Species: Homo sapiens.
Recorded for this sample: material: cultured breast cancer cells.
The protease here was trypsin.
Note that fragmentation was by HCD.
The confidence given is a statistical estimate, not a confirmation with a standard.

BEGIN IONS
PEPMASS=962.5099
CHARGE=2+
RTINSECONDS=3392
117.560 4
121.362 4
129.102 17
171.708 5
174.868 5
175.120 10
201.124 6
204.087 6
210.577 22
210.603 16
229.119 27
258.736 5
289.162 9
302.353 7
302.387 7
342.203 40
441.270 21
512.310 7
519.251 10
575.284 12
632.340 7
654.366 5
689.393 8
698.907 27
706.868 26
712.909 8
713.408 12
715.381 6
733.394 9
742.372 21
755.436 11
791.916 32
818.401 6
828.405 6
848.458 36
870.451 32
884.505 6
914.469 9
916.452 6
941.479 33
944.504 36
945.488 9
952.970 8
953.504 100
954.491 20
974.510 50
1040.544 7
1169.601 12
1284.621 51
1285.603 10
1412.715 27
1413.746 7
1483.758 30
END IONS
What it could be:
#1 EVIVAKDEVAHTLTENR - 0.99
Elemental formula: C82H138N24O29; Calculated mass: 1923.0062 Da; Mass error: -0.5 ppm; Intensity explained: 62%; From protein: RAC-alpha serine/threonine-protein kinase (AKT1, P31749); Position in protein: 184-200; Protein's organism: Homo sapiens
Peaks accounted for: {"953.50": "prec-H2O++", "1284.62": "y11", "342.20": "b3", "848.46": "y15++", "941.48": "y8", "791.92": "y14++", "870.45": "y7", "1483.76": "y13", "229.12": "b2", "1412.72": "y12", "706.87": "y12++", "441.27": "b4", "742.37": "y13++", "1169.60": "y10", "755.44": "b7", "519.25": "y4", "175.12": "y1", "733.39": "y6", "289.16": "y2", "512.31": "b5", "632.34": "y5", "1040.54": "y9", "201.12": "a2", "715.38": "y6-H2O"}